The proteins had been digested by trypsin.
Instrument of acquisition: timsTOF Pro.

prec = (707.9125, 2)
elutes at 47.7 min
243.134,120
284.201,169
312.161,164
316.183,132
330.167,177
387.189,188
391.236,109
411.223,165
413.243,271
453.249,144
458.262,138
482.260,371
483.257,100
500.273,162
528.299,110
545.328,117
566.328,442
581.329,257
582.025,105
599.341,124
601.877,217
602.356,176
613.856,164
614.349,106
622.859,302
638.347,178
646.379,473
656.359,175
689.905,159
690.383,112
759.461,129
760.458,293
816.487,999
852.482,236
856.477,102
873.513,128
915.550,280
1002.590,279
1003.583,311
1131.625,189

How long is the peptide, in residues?
Number of residues: 14.

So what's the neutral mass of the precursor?
1413.810 Da, obtained as 2 × (m/z − 1.00728).

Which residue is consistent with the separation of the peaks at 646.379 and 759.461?
The observed gap, 113.082, agrees with the residue mass of leucine or isoleucine (L/I), 113.084.

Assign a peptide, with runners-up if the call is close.
AVLESVGITDVLAK (almost certain, 99%)

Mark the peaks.
545.328 y5 | 646.379 y6 | 759.461 y7 | 816.487 y8 | 915.550 y9 | 1002.590 y10 | 1131.625 y11 | 622.859 y12^2+ | 284.201 b3 | 413.243 b4 | 500.273 b5 | 599.341 b6 | 656.359 b7 | 528.299 y5-NH3 | 613.856 y12-H2O^2+ | 614.349 y12-NH3^2+ | 482.260 b5-H2O | 581.329 b6-H2O | 638.347 b7-H2O | 852.482 b9-H2O | 243.134 internal LE | 330.167 internal LES | 387.189 internal GITD

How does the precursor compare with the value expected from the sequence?
+1.8 ppm, based on a calculated m/z of 707.9112.